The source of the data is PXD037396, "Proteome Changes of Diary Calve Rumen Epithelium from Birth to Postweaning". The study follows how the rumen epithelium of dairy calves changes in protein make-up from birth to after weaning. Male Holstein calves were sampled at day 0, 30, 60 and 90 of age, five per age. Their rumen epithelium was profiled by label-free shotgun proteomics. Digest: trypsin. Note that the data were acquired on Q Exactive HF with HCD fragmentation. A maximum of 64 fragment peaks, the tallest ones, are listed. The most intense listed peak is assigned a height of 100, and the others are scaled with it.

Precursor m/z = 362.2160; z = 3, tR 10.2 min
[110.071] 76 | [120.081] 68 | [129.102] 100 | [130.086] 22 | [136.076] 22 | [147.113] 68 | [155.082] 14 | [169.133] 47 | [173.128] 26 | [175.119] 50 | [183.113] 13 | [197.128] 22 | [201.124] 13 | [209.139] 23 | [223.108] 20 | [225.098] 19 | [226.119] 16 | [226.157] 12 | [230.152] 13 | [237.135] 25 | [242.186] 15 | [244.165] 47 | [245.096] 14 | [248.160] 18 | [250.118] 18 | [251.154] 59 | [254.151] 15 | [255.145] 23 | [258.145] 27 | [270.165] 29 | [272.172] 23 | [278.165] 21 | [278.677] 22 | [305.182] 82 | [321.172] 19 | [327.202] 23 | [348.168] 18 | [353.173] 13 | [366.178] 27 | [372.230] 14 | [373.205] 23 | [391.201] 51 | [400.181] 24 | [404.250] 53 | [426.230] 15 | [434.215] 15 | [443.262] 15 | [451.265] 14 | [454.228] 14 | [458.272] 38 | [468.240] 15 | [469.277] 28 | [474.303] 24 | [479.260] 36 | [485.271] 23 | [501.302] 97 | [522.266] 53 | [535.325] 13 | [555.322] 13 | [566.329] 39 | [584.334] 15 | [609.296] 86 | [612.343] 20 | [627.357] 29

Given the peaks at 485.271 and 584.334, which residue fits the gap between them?
Gap of 99.063 observed, consistent with residue mass 99.068 for valine (V).

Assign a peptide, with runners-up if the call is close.
IKENVPVGTK
Match probability: 99%
Not ruled out: none close

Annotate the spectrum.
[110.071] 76 n/a | [120.081] 68 n/a | [129.102] 100 y1-H2O | [130.086] 22 y1-NH3 | [136.076] 22 n/a | [147.113] 68 y1 | [155.082] 14 n/a | [169.133] 47 n/a | [173.128] 26 n/a | [175.119] 50 n/a | [183.113] 13 n/a | [197.128] 22 n/a | [201.124] 13 n/a | [209.139] 23 n/a | [223.108] 20 n/a | [225.098] 19 n/a | [226.119] 16 n/a | [226.157] 12 n/a | [230.152] 13 y2-H2O | [237.135] 25 n/a | [242.186] 15 b2 | [244.165] 47 n/a | [245.096] 14 n/a | [248.160] 18 y2 | [250.118] 18 n/a | [251.154] 59 y5(2+) | [254.151] 15 internal-PVG | [255.145] 23 n/a | [258.145] 27 internal-VGT | [270.165] 29 n/a | [272.172] 23 n/a | [278.165] 21 n/a | [278.677] 22 n/a | [305.182] 82 y3 | [321.172] 19 n/a | [327.202] 23 n/a | [348.168] 18 n/a | [353.173] 13 n/a | [366.178] 27 n/a | [372.230] 14 n/a | [373.205] 23 n/a | [391.201] 51 n/a | [400.181] 24 n/a | [404.250] 53 y4 | [426.230] 15 n/a | [434.215] 15 n/a | [443.262] 15 n/a | [451.265] 14 n/a | [454.228] 14 n/a | [458.272] 38 n/a | [468.240] 15 b4-NH3 | [469.277] 28 n/a | [474.303] 24 n/a | [479.260] 36 n/a | [485.271] 23 b4 | [501.302] 97 y5 | [522.266] 53 n/a | [535.325] 13 n/a | [555.322] 13 n/a | [566.329] 39 b5-H2O | [584.334] 15 b5 | [609.296] 86 n/a | [612.343] 20 n/a | [627.357] 29 n/a